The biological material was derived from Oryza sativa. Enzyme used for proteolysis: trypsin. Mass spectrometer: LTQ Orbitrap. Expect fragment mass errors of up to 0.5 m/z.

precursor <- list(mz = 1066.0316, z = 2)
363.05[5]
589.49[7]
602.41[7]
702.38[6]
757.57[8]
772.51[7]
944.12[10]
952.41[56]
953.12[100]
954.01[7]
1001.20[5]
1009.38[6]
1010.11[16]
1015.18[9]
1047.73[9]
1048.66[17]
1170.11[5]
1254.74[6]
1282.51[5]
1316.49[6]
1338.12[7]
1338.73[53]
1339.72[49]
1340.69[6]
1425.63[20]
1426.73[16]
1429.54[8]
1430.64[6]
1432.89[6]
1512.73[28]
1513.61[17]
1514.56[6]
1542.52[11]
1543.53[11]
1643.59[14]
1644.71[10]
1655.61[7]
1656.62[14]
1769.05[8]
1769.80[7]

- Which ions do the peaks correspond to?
  363.05 [y3]; 589.49 [y5]; 702.38 [y6]; 1338.73 [y11]; 1425.63 [y12]; 1512.73 [y13]; 1643.59 [y14]; 952.41 [y16^2]; 1009.38 [y17^2]; 1429.54 [b12]; 1542.52 [b13]; 1655.61 [b14]; 602.41 [b5-NH3]; 1282.51 [b11-H2O]; 1339.72 [y11 iso1]; 1426.73 [y12 iso1]; 1430.64 [b12 iso1]; 1513.61 [y13 iso1]; 1543.53 [b13 iso1]; 1644.71 [y14 iso1]

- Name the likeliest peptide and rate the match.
  INPYMSSPC[+57.0215]HIELILSEK (very high)

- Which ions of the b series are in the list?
  b12, b13 and b14.

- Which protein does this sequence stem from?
  Os09g0258600 protein (Os09g0258600, A3BWK9), residues 137 to 154.

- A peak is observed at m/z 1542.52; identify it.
  m/z 1542.52 corresponds to b13, i.e. the first 13 residues (INPYMSSPCHIEL), charge 1+.

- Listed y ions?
  y3, y5, y6, y11, y12, y13, y14, y16 and y17.